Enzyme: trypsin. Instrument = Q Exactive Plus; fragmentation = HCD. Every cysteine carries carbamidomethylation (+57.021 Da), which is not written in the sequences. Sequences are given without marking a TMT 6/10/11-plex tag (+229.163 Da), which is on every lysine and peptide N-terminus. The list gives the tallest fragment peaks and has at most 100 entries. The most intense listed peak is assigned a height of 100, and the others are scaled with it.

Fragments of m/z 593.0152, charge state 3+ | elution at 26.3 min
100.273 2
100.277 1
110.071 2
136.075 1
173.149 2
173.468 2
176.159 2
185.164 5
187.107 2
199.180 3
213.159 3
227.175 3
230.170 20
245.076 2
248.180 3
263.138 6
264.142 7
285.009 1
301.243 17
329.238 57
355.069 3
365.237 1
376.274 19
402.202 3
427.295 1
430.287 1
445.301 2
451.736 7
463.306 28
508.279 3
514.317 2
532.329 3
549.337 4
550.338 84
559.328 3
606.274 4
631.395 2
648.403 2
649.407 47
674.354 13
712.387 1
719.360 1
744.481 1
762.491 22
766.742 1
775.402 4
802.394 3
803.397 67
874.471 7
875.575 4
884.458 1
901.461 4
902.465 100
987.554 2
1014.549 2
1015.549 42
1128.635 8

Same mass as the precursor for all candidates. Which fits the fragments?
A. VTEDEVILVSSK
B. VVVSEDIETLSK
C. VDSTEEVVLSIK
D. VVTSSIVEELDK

Candidate A. The matched b and y ions number 14 for A, 3 for B, 2 for C and 2 for D.

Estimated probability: 99%
Peak labels: 185.164 int. VI-CO; 187.107 int. VS; 199.180 int. IL-CO; 213.159 int. VI; 227.175 int. IL; 230.170 intact tag; 245.076 int. ED; 301.243 a1; 329.238 b1; 376.274 y1; 430.287 b2; 445.301 y2-H2O; 463.306 y2; 532.329 y3-H2O; 550.338 y3; 559.328 b3; 631.395 y4-H2O; 649.407 y4; 674.354 b4; 744.481 y5-H2O; 762.491 y5; 775.402 a5; 803.397 b5; 874.471 a6; 875.575 y6; 884.458 b6-H2O; 902.465 b6; 987.554 a7; 1015.549 b7; 1128.635 b8